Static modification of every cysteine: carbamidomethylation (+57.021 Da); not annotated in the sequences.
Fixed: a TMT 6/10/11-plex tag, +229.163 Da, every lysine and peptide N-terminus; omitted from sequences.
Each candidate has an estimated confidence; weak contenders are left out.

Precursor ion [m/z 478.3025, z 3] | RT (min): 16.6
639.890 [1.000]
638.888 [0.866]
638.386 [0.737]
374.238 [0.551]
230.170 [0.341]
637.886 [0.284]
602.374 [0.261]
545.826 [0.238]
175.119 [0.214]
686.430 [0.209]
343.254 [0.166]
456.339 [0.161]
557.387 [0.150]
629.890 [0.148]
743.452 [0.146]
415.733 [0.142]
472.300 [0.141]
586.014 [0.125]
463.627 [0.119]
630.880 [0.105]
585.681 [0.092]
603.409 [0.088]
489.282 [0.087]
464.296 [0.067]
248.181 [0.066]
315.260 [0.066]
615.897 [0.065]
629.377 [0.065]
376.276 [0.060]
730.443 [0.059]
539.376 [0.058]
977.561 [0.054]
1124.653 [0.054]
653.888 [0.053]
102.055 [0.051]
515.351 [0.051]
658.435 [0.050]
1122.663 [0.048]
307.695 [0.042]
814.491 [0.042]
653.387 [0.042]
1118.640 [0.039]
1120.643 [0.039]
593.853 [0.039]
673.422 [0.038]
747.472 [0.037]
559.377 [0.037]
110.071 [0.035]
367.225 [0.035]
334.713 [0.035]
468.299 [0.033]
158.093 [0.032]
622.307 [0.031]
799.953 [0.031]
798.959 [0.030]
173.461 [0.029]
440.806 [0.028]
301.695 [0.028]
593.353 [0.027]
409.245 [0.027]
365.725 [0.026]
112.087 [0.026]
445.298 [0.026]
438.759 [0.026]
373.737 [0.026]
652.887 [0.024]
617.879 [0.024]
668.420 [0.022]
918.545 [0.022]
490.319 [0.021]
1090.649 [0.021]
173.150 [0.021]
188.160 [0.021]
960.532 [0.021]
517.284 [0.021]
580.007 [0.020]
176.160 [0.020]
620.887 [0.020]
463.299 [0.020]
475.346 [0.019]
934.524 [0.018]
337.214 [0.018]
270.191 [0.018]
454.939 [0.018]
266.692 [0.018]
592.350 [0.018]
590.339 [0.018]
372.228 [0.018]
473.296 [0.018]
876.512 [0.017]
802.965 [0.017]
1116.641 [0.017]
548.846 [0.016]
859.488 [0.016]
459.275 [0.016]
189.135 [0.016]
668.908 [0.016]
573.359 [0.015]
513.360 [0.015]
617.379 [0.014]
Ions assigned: 175.12 (y1), 266.69 (y2^2), 747.47 (y5), 374.24 (y5^2), 876.51 (y6), 438.76 (y6^2), 977.56 (y7), 489.28 (y7^2), 1090.65 (y8), 545.83 (y8^2), 343.25 (b1), 456.34 (b2), 557.39 (b3), 686.43 (b4), 743.45 (b5), 814.49 (b6), 629.89 (b8^2), 158.09 (y1-NH3), 515.35 (y2-NH3), 301.70 (y3-NH3^2), 673.42 (y4-NH3), 337.21 (y4-NH3^2), 730.44 (y5-NH3), 365.73 (y5-NH3^2), 859.49 (y6-NH3), 960.53 (y7-NH3), 539.38 (b3-H2O), 668.42 (b4-H2O), 620.89 (b8-H2O^2), 315.26 (a1), 658.44 (a4), 472.30 (precursor-H2O^3), 573.36 (internal GASK), 102.06 (immonium E), 112.09 (immonium R-NH3), 230.17 (cleaved tag)
Plausible peptides:
1) LITEGASKR, probability 0.99
Modified residues: only the fixed ones | Calculated mass: 1431.8815 Da | Precursor error: +2.9 ppm | Share of listed intensity explained: 38% | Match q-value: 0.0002 | Source protein: Isocitrate dehydrogenase [NAD] subunit alpha, mitochondrial (IDH3A, P50213) | Stretches of unproven order: none

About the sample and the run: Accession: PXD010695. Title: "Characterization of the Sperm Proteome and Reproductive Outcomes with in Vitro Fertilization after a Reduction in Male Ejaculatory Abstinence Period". Taxon: Homo sapiens. Experimental condition: material: sperm from semen; clinical group: normal. The proteins underwent trypsin digestion. Fragmentation: HCD; instrument: Orbitrap Fusion.